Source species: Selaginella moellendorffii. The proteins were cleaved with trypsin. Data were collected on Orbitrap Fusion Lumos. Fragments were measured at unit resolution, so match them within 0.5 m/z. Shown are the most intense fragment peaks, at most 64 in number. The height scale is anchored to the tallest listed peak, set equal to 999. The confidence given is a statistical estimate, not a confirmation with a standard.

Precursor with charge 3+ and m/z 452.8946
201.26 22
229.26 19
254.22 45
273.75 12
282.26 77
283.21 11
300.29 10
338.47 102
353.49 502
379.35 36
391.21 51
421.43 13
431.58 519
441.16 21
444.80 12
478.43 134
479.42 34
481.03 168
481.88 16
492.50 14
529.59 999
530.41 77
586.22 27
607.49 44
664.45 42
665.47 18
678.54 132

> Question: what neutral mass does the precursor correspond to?
1355.662 Da [(m/z − 1.00728) × 3].

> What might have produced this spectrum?
EGLPVWESFHR
Certainty: 99%

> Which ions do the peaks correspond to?
338.47: y5++ | 353.49: y8+++ | 391.21: y9+++ | 431.58: y6++ | 478.43: b5-H2O | 479.42: b5-H2O iso1 | 481.03: y7++ | 529.59: y8++ | 664.45: b6-H2O | 665.47: b6-H2O iso1

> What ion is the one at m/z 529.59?
Identity of m/z 529.59: y8++ - the last 8 residues (PVWESFHR), charge 2+.

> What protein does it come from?
Cyclase family protein (SELMODRAFT_267900, D8RYK9), residues 46 to 56.

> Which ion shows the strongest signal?
m/z 529.59 corresponds to y8++, i.e. the last 8 residues (PVWESFHR), charge 2+.